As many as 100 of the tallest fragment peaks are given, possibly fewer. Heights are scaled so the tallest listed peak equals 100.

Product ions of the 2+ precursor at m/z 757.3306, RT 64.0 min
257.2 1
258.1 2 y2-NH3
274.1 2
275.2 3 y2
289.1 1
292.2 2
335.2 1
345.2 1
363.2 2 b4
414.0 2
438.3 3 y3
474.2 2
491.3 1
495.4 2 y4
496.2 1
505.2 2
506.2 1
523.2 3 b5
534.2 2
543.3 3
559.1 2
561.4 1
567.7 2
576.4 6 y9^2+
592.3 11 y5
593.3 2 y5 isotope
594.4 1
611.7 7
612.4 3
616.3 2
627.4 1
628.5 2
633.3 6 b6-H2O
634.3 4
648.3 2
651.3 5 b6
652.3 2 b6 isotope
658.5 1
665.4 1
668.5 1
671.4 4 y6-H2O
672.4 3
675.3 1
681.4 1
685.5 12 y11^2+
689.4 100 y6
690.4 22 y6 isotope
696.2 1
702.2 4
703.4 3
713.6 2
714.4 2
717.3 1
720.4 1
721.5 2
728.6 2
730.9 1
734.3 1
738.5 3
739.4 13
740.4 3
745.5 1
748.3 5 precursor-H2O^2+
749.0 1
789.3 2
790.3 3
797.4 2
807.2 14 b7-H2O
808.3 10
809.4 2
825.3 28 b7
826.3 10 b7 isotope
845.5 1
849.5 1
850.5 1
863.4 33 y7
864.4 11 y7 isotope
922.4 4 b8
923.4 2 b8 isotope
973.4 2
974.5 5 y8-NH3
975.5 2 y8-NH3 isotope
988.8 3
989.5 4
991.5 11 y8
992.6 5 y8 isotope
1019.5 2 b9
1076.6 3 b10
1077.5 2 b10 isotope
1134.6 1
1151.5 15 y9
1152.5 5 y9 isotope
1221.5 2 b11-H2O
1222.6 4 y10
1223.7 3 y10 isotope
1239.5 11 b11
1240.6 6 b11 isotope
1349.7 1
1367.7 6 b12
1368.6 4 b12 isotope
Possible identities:
- GSFAC[+57.0215]QC[+71.0371]PPGYQK [90%]
Modified residues: carbamidomethylation on C5 and propionamide on C7
Elemental formula: C65H96N18O20S2
Precursor mass error: -1.5 ppm
Backbone bonds with an ion: 11 of 12
Taxon: Homo sapiens
Residues the ladder does not order: G1-S2

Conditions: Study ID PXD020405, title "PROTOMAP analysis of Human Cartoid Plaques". The sample material stems from Homo sapiens. Sample conditions: material: carotid atherosclerotic plaque tissue; clinical group: carotid atherosclerosis; method: SDS-PAGE in-gel tryptic digest, label-free LC-MS/MS; fraction: gel band 9. Proteins were cut into peptides with trypsin. Fragmentation: CID. The fragment scans are low resolution (about ±0.5 m/z).